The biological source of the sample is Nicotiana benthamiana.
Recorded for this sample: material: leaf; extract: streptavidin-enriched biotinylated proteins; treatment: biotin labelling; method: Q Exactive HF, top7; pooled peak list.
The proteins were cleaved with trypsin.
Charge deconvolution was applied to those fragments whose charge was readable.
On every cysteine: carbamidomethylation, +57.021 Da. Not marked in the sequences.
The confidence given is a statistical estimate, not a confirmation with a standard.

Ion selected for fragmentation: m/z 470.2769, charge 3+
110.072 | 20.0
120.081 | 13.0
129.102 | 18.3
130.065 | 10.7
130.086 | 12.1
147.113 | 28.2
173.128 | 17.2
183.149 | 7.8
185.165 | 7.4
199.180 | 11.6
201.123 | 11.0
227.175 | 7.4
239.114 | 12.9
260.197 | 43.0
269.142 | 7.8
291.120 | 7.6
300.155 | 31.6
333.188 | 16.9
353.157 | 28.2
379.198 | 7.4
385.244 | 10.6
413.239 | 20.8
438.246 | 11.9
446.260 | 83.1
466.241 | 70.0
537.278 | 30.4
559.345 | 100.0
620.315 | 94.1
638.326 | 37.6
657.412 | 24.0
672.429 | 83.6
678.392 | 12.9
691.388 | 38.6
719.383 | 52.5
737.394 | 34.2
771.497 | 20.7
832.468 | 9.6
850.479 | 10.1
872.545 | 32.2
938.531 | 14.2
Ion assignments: y1+ +K 147.113, y2+ +I 260.197, y4+ +GE 446.260, y5+ +L 559.345, y6+ +L 672.429, y7+ +V 771.497, y8+ +T 872.545, b2+ +HT 239.114, b3+ +N 353.157, b4+ +I 466.241, b5+ +A 537.278, b5++ 269.142, b6+ +T 638.326, b7+ +V 737.394, b8+ +L 850.479, y1-H2O+ 129.102, y1-NH3+ 130.086, b6-H2O+ 620.315, b7-H2O+ 719.383, b8-H2O+ 832.468, a4+ 438.246, internal TV-CO 173.128, internal LL-CO 199.180, internal TV 201.123, internal LL 227.175, internal LGE 300.155, internal IATV 385.244, internal LLGE 413.239, immonium H 110.072
Call: HTNIATVLLGEIK [very high]
Modifications: none; Elemental formula: C63H109N17O19; Theoretical neutral mass: 1407.8086 Da; Share of listed intensity explained: 86%; Bonds covered: 10 of 12; Precursor neutral mass: 1407.809 Da; Order taken from the database: H1-T2, G10-E11